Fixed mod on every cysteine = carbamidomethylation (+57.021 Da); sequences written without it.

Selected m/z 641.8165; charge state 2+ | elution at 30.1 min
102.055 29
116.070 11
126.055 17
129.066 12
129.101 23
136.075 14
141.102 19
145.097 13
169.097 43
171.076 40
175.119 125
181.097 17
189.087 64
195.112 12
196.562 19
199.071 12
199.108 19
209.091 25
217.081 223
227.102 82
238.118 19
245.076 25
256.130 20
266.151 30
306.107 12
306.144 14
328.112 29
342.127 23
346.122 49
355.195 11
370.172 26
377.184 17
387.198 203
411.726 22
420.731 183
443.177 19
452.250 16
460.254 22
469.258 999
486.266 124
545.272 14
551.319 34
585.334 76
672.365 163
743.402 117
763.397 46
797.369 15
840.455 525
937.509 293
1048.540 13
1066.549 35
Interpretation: TDEPPASVVPDR
Match confidence: 99%
Calculated monoisotopic mass: 1281.6201 Da
Explained intensity: 93%
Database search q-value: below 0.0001
Source protein: RRM domain-containing protein (SMACR_07222, A0A8S8ZR36)
Protein positions: 413-424
Matched peaks: E immonium = 102.055, internal PA-CO = 141.102, internal PA = 169.097, y1 = 175.119, a2 = 189.087, internal PP = 195.112, b2-H2O = 199.071, internal EP-CO = 199.108, internal EP-H2O = 209.091, b2 = 217.081, internal EP = 227.102, internal PAS-H2O = 238.118, internal DE = 245.076, internal PAS = 256.130, internal PPA = 266.151, b3-H2O = 328.112, internal DEP = 342.127, b3 = 346.122, internal PASV = 355.195, y3-NH3 = 370.172, y3 = 387.198, y8-H2O 2+ = 411.726, y8 2+ = 420.731, b4 = 443.177, internal PPASV = 452.250, y9-H2O 2+ = 460.254, y9 2+ = 469.258, y4 = 486.266, internal PPASVV = 551.319, y5 = 585.334, y6 = 672.365, y7 = 743.402, b8 = 797.369, y8 = 840.455, y9 = 937.509, y10-H2O = 1048.540, y10 = 1066.549

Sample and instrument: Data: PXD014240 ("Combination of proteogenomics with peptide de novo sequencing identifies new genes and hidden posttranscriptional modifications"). The sample was taken from Sordaria macrospora. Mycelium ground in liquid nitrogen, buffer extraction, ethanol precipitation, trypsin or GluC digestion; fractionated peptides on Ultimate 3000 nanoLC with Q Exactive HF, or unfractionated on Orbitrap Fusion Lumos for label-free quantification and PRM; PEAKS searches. Sample conditions: strain: R19027 (wild type); genotype: wild type; genome: PRJNA391581; material: mycelium; time: 7 days; medium: BMM liquid medium; method: trypsin digestion, pH 8. Protease: trypsin.